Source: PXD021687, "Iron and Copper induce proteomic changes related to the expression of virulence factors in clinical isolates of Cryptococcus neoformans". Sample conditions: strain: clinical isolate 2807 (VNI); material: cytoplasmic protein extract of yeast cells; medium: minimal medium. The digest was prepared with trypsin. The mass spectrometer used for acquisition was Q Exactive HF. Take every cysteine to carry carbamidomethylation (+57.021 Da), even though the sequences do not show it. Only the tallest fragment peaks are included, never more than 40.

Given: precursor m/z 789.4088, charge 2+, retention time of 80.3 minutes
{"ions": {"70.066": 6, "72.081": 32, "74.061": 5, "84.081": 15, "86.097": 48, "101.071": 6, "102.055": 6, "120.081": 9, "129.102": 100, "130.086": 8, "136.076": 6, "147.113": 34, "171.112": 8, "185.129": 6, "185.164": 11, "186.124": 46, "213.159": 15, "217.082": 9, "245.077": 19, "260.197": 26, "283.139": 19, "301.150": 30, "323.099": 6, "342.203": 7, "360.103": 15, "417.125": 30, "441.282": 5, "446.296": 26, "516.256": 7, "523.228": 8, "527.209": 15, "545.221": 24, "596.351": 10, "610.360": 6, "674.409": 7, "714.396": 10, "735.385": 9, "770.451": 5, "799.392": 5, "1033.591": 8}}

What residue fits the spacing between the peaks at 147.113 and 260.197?
The observed gap, 113.084, agrees with the residue mass of leucine or isoleucine (L/I), 113.084.

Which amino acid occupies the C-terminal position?
K, that is, lysine.

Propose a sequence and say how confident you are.
DEDGKPYVLDSVLK
ID confidence: 99%

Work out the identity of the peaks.
y1 = 147.113; y2 = 260.197; y4 = 446.296; y6 = 674.409; y9 = 1033.591; b2 = 245.077; b3 = 360.103; b4 = 417.125; b5 = 545.221; y1-H2O = 129.102; y1-NH3 = 130.086; b5-H2O = 527.209; a2 = 217.082; internal VL-CO = 185.164; internal GK = 186.124; internal VL = 213.159; internal DGK = 301.150; Imm-P = 70.066; Imm-V = 72.081; Imm-K-NH3 = 84.081; Imm-L/I = 86.097; Imm-E = 102.055; Imm-Y = 136.076

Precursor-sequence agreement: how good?
Referenced to the computed m/z of 789.4065, the error is +2.9 ppm.

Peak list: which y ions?
y1, y2, y4, y6 and y9.

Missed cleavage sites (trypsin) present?
Missed sites: 0.